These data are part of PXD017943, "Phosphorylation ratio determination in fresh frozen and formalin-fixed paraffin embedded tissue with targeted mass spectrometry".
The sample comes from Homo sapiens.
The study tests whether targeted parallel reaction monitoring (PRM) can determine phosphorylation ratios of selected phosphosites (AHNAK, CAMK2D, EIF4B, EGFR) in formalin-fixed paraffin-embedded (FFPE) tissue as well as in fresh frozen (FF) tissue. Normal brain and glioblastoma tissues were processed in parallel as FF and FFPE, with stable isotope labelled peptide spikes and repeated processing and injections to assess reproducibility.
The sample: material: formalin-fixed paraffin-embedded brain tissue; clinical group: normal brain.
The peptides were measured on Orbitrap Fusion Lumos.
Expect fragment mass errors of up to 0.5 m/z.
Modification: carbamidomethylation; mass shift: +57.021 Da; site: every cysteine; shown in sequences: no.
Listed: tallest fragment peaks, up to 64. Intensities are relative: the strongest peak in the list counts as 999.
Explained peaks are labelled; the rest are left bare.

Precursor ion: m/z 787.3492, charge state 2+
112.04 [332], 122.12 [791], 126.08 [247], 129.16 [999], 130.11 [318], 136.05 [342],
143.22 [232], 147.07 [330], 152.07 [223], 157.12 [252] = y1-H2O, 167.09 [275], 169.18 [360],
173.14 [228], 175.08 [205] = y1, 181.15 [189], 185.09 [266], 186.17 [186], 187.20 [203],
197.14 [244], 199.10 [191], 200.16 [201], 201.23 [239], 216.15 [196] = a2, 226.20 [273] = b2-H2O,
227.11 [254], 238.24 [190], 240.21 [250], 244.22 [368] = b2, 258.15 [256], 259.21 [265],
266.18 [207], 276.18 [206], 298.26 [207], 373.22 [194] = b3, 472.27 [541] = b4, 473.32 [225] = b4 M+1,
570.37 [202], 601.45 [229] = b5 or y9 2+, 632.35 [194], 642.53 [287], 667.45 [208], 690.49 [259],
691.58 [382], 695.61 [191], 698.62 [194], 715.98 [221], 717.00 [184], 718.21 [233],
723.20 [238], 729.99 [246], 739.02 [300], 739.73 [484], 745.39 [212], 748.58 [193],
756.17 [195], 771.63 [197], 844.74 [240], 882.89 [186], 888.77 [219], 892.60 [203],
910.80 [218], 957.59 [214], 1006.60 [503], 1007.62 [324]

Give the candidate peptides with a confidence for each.
KDEVEY(ph)QLNAER (prob. 0.99)

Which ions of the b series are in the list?
b2, b3 and b4.

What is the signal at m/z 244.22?
m/z: 244.22 | Ion: b2 | Description: the first 2 residues (KD), charge 1+

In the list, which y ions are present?
y1.